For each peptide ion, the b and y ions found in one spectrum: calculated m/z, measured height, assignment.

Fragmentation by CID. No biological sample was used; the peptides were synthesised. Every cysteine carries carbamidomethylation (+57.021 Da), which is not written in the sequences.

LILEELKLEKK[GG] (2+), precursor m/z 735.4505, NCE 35
227.175 10 b2
261.156 26 y1
340.259 7 b3
389.251 26 y2
420.265 2 b7++
436.782 4 y6++
469.302 10 b4
501.303 6 y7++
518.293 21 y3
541.329 11 b9++
565.824 18 y8++
598.345 18 b5
605.376 6 b10++
622.366 100 y9++
631.377 41 y4
678.909 28 y10++
711.429 29 b6
759.472 36 y5
839.524 8 b7
872.556 29 y6
952.608 26 b8
1001.599 26 y7
1081.650 30 b9
1130.642 20 y8
1209.745 28 b10
1243.726 17 y9

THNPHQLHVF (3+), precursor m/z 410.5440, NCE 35
120.061 32 b2++
166.086 97 y1
225.608 1 b4++
239.114 16 b2
258.152 3 y4++
265.155 12 y2
294.138 8 b5++
322.182 18 y5++
353.157 32 b3
358.167 8 b6++
390.711 26 y6++
402.214 56 y3
414.709 2 b7++
439.238 11 y7++
450.210 2 b4
483.239 100 b8++
496.259 29 y8++
515.298 6 y4
532.773 49 b9++
564.789 3 y9++
587.268 5 b5
643.356 6 y5
715.327 1 b6
828.411 4 b7

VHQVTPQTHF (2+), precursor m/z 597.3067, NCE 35
237.135 89 b2
283.158 2 b5++
303.145 8 y2
365.193 55 b3
365.680 11 y6++
404.193 6 y3
415.214 1 y7++
446.238 2 b8++
464.262 34 b4
479.243 5 y8++
514.767 45 b9++
547.773 96 y9++
565.309 49 b5
629.304 40 y5
662.362 2 b6
730.352 47 y6
790.421 3 b7
829.420 70 y7
891.468 8 b8
957.479 100 y8
1028.527 3 b9

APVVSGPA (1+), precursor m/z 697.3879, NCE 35
244.129 10 y3
268.166 13 b3
331.161 12 y4
367.234 46 b4
430.230 47 y5
454.266 43 b5
511.287 100 b6
529.298 4 y6
608.340 9 b7
626.351 7 y7

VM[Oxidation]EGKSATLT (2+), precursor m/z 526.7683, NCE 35
233.150 6 y2
247.111 11 b2
310.684 1 y6++
334.197 6 y3
360.173 2 b7++
376.154 8 b3
403.716 2 y8++
405.234 1 y4
410.697 10 b8++
433.175 3 b4
467.239 100 b9++
477.234 18 y9++
492.266 6 y5
561.270 4 b5
620.361 2 y6
648.302 2 b6
677.383 13 y7
719.339 14 b7
806.425 51 y8
820.387 19 b8
933.471 19 b9

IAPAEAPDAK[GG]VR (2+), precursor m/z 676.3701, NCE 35
482.261 2 b5
553.298 6 b6
584.309 100 y10++
587.362 2 y4
619.828 5 y11++
799.442 20 y6
870.479 8 y7
999.522 3 y8
1167.612 1 y10

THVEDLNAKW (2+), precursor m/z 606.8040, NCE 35
205.097 8 y1
239.114 52 b2
316.182 2 y5++
333.192 13 y2
338.182 31 b3
404.229 6 y3
405.193 2 b7++
440.712 2 b8++
467.225 10 b4
487.751 1 y8++
504.759 6 b9++
518.272 7 y4
556.280 26 y9++
582.252 23 b5
631.356 20 y5
695.336 16 b6
746.383 13 y6
809.379 22 b7
875.426 45 y7
880.416 83 b8
974.494 100 y8
1008.511 25 b9

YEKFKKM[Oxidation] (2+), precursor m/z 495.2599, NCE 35
166.053 61 y1
294.148 100 y2
412.737 6 b6++
413.728 6 y6++
421.208 43 b3
422.243 4 y3
568.277 12 b4
569.312 1 y4
696.372 23 b5
697.407 12 y5
824.466 32 b6

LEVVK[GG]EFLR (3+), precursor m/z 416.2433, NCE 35
175.119 6 y1
218.139 3 y3++
243.134 49 b2
288.203 24 y2
342.202 37 b3
403.730 48 y5++
406.729 18 b6++
435.271 32 y3
441.271 24 b4
453.264 31 y6++
480.263 4 b7++
502.798 100 y7++
536.805 2 b8++
564.314 27 y4
567.319 25 y8++
683.409 2 b5
806.452 3 y5
812.451 1 b6

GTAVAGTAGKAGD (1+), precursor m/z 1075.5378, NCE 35
390.198 4 y4
400.219 2 b5
447.220 12 y5
457.241 2 b6
518.257 12 y6
558.288 2 b7
619.305 4 y7
629.325 5 b8
676.326 21 y8
686.347 5 b9
747.363 25 y9
814.442 24 b10
846.432 5 y10
885.479 100 b11
917.469 4 y11
942.500 30 b12
1018.516 2 y12

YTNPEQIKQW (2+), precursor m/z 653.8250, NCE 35
205.097 11 y1
265.118 14 b2
333.156 18 y2
379.161 13 b3
416.222 2 y6++
461.251 63 y3
464.748 10 y7++
476.214 2 b4
487.751 3 b8++
521.769 46 y8++
551.780 25 b9++
572.293 8 y9++
574.335 24 y4
605.257 11 b5
702.393 14 y5
733.315 14 b6
831.436 5 y6
846.399 48 b7
928.489 100 y7
974.494 24 b8
1042.532 32 y8
1102.553 37 b9
1143.579 2 y9

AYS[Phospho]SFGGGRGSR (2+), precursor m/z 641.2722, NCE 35
235.108 3 b2
319.172 5 y3
323.673 2 y7++
397.207 12 y8++
402.106 3 b3
440.723 100 y9++
475.274 56 y4
524.222 35 y10++
532.295 4 y5
554.216 4 b11++
589.316 9 y6
605.754 6 y11++
646.338 1 y7
693.228 2 b6
793.406 3 y8
880.438 4 y9
963.372 6 b9
1020.393 3 b10
1047.437 1 y10
1107.426 1 b11

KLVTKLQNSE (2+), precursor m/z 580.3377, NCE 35
235.092 7 y2
242.186 15 b2
341.255 26 b3
342.244 4 b6++
349.135 9 y3
406.274 3 b7++
442.302 24 b4
459.748 4 y8++
463.295 9 b8++
477.194 9 y4
506.811 22 b9++
516.290 6 y9++
590.278 9 y5
683.481 21 b6
718.373 21 y6
811.540 22 b7
819.421 69 y7
918.489 100 y8
925.583 6 b8
1012.615 6 b9
1031.573 74 y9